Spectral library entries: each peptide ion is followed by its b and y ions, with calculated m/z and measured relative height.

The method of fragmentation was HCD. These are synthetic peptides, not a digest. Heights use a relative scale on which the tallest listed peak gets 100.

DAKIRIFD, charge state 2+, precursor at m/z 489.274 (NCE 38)
134.045 6 y1
187.071 6 b2
281.113 9 y2
292.679 12 b5^2
315.166 2 b3
349.221 2 b6^2
394.197 2 y3
396.242 14 y6^2
428.250 4 b4
431.761 6 y7^2
550.298 35 y4
584.352 11 b5
663.382 100 y5
697.436 3 b6
791.477 34 y6
862.515 3 y7

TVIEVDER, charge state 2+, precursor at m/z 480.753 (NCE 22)
175.119 1 y1
201.123 67 b2
304.162 10 y2
314.207 9 b3
380.695 35 y6^2
419.188 6 y3
430.230 2 y7^2
443.250 4 b4
518.257 17 y4
647.299 33 y5
760.384 100 y6

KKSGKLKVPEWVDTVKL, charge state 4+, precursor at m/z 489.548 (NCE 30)
129.102 100 b2^2
132.102 31 y1
230.660 2 y4^2
257.197 6 b2
260.197 39 y2
288.174 2 y5^2
337.708 3 y6^2
359.265 10 y3
365.901 4 b10^3
401.251 2 b4
427.927 18 b11^3
430.747 2 y7^2
435.300 6 b8^2
460.313 15 y4
460.950 6 b12^3
483.827 3 b9^2
499.293 8 b13^3
529.346 3 b5
532.975 2 b14^3
537.987 2 y14^3
548.348 41 b10^2
575.340 74 y5
608.696 9 b16^3
609.696 2 y16^3
641.388 68 b11^2
674.408 15 y6
690.922 3 b12^2
748.435 3 b13^2
798.959 3 b14^2
860.488 2 y7
869.593 3 b8

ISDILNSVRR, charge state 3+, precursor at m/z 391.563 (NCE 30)
175.119 12 y1
201.123 10 b2
316.150 7 b3
316.185 3 y5^2
372.727 10 y6^2
429.269 44 y7^2
486.783 29 y8^2
517.320 2 y4
530.299 100 y9^2
631.363 4 y5
744.448 3 y6

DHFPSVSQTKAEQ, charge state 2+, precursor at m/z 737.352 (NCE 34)
147.076 5 y1
253.093 100 b2
400.162 56 b3
475.251 5 y4
537.775 1 y10^2
564.278 1 b10^2
576.299 5 y5
599.796 1 b11^2
683.315 2 b6
791.389 4 y7
898.405 1 b8
977.490 1 y9
999.453 1 b9
1074.543 14 y10
1221.611 3 y11

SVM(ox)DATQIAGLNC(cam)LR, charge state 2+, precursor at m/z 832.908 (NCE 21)
175.119 12 y1
187.108 4 b2
288.203 6 y2
334.143 8 b3
448.234 14 y3
449.170 8 b4
520.207 20 b5
562.277 46 y4
621.255 16 b6
675.361 14 y5
732.382 84 y6
739.858 42 y13^2
749.313 18 b7
803.419 100 y7
862.398 40 b8
916.503 38 y8
933.435 30 b9
990.456 6 b10
1044.562 34 y9
1103.540 18 b11
1145.609 38 y10
1216.647 8 y11
1331.674 16 y12
1478.709 2 y13
1490.698 4 b14

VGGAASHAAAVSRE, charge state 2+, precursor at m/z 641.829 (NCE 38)
157.097 8 b2
214.119 31 b3
285.156 14 b4
304.162 3 y2
356.193 7 b5
391.194 17 y3
420.720 35 y8^2
443.225 2 b6
464.236 17 y9^2
490.262 12 y4
499.754 14 y10^2
535.273 8 y11^2
561.299 28 y5
563.784 14 y12^2
568.302 2 b13^2
580.284 13 b7
592.294 35 y13^2
632.336 67 y6
651.321 9 b8
703.373 100 y7
722.358 5 b9
793.395 8 b10
840.432 49 y8
892.464 2 b11
927.464 47 y9
998.501 24 y10
1069.538 3 y11
1126.560 5 y12
1183.581 8 y13

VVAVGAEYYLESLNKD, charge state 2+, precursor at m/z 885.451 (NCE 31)
199.144 76 b2
262.140 11 y2
270.181 100 b3
369.250 6 b4
376.183 14 y3
426.271 1 b5
489.267 6 y4
497.308 3 b6
576.299 29 y5
626.351 3 b7
705.341 18 y6
750.864 1 y13^2
789.414 3 b8
818.425 16 y7
981.489 18 y8
1144.552 19 y9
1273.595 14 y10
1344.632 11 y11
1401.653 51 y12
1500.722 11 y13
1571.759 13 y14

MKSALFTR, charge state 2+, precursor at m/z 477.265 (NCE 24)
175.119 1 y1
260.143 21 b2
276.167 1 y2
347.175 4 b3
411.745 18 y7^2
418.212 2 b4
423.235 6 y3
531.296 1 b5
536.319 7 y4
607.356 12 y5
694.388 100 y6
822.483 9 y7

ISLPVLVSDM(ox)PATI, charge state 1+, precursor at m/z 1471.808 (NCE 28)
233.150 9 y2
314.207 4 b3
401.239 100 y4
411.260 4 b4
510.329 40 b5
548.275 45 y5
623.413 27 b6
663.302 11 y6
722.481 32 b7
750.334 27 y7
809.513 5 b8
849.402 26 y8
924.540 43 b9
962.486 26 y9
1071.575 59 b10
1158.608 56 y11
1168.628 4 b11
1239.665 10 b12
1271.692 11 y12
1340.713 8 b13

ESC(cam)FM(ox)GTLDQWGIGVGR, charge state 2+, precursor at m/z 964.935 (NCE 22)
175.119 8 y1
232.140 72 y2
331.209 13 y3
377.113 8 b3
388.230 100 y4
501.314 15 y5
524.181 5 b4
558.336 72 y6
671.216 18 b5
703.348 6 y13^2
728.238 2 b6
744.415 35 y7
776.882 14 y14^2
829.286 8 b7
856.898 27 y15^2
872.474 24 y8
900.414 4 y16^2
942.370 14 b8
987.501 46 y9
1057.396 10 b9
1100.585 25 y10
1185.455 11 b10
1201.632 9 y11
1258.654 40 y12
1371.534 12 b11
1405.689 11 y13
1541.640 13 b13
1697.730 5 b15